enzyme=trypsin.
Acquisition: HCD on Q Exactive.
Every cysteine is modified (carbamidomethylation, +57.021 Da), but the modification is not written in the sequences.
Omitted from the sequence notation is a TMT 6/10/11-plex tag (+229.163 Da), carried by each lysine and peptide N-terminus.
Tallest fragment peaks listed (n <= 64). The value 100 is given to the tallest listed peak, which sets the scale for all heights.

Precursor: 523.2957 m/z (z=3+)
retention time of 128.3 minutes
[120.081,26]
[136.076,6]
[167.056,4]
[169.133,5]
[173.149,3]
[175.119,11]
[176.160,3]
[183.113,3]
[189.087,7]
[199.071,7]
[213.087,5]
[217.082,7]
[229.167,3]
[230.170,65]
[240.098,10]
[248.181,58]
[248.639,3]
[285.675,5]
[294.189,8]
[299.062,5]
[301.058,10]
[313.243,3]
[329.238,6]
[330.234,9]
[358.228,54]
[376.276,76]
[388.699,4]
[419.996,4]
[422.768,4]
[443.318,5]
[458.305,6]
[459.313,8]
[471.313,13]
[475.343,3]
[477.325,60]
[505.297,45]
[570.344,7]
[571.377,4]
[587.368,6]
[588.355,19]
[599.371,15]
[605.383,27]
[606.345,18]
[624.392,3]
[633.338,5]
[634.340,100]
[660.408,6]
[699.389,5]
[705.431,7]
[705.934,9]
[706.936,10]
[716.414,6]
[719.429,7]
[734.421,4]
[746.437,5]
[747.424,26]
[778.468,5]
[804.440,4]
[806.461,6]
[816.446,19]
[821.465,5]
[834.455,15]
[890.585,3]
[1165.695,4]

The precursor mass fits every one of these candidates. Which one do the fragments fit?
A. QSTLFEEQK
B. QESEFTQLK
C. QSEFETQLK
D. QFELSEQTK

Option: D; peptide: QFELSEQTK. Tally of matched b and y ions: 3 for A, 2 for B, 2 for C and 9 for D.

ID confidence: near certain, 99%
Annotation: 376.28 is y1 +K | 477.33 is y2 +T | 605.38 is y3 +Q | 734.42 is y4 +E | 358.23 is b1 +Q | 505.30 is b2 +F | 634.34 is b3 +E | 747.42 is b4 +L | 834.46 is b5 +S | 459.31 is y2-H2O | 587.37 is y3-H2O | 588.36 is y3-NH3 | 294.19 is y3-H2O++ | 716.41 is y4-H2O | 816.45 is b5-H2O | 330.23 is a1 | 606.35 is a3 | 719.43 is a4 | 806.46 is a5 | 189.09 is int. SE-CO | 199.07 is int. SE-H2O | 217.08 is int. SE | 120.08 is imm(F) | 230.17 is tag ion